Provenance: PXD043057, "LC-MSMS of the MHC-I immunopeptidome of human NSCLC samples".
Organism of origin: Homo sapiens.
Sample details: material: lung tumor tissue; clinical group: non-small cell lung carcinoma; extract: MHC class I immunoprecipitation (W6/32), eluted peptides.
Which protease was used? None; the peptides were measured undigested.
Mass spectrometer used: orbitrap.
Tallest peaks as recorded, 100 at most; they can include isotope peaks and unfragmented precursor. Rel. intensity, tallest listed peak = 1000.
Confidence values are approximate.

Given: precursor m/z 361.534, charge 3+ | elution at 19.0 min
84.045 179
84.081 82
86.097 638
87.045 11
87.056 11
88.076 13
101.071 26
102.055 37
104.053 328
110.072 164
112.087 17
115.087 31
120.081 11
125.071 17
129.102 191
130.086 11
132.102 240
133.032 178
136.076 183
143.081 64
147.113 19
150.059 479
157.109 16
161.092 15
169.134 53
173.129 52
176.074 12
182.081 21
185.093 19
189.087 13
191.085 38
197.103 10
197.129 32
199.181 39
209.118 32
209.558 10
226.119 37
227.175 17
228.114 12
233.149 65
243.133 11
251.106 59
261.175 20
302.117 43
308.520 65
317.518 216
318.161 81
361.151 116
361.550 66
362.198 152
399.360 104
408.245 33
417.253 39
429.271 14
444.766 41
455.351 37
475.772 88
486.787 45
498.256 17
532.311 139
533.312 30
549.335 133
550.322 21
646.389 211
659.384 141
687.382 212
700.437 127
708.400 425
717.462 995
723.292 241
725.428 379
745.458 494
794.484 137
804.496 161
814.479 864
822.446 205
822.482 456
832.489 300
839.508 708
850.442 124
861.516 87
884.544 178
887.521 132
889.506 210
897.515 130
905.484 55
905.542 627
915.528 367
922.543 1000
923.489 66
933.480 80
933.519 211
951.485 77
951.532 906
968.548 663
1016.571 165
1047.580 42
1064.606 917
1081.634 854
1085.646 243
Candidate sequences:
#1 RRVHPVSTM [very high]
Intensity explained: 26%
Neutral mass: 1081.580 Da
Order not shown by the fragments: V3-H4
Peaks accounted for:
717.462 a6
814.479 b7-H2O
745.458 b6
150.059 y1
915.528 b8-H2O
104.053 imm. M
832.489 b7
646.389 b5
110.072 imm. H
804.496 a7
532.311 b4-NH3
549.335 b4
251.106 y2
533.312 b4-NH3 iso1
112.087 imm. R-NH3
157.109 b2 2+